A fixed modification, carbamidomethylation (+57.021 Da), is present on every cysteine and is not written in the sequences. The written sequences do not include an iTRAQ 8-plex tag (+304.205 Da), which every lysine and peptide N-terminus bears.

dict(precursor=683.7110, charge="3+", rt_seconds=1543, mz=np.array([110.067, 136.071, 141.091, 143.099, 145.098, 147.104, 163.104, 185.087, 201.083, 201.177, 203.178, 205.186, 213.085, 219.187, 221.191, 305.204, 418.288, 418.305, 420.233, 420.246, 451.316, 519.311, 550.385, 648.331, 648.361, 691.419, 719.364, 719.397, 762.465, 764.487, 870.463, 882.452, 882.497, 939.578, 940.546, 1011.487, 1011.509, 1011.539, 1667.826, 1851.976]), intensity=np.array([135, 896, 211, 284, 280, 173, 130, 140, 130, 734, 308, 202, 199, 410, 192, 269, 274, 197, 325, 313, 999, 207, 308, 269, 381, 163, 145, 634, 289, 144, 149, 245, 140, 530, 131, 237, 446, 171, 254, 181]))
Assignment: DVEAYELYPDVK, confident
PTMs: only the fixed ones
Formula: C80[13C]14H145N19[15N]2O29
Calculated mass: 2048.0927 Da
Error: +9.0 ppm
Intensity explained: 31%
Bonds covered: 9 of 11
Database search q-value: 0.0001
Precursor neutral mass: 2048.111 Da
Order not shown by the fragments: L7-Y8, P9-D10
Interpreted peaks:
y1: 451.316
b4: 719.397
b3: 648.361
b1: 420.246
y2: 550.385
y4: 762.465
b5: 882.452
b6: 1011.487
b2: 519.311

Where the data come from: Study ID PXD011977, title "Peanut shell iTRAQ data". Sample origin: Arachis hypogaea. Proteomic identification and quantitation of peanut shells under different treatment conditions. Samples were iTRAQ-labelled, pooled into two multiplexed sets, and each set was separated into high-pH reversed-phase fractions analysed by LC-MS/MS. Experimental condition: run type: fraction series; material: shell; extract: high-pH reversed-phase peptide fraction; itraq channels: mixed treatment conditions. The enzyme used for digestion was trypsin. Spectrometer: TripleTOF 5600.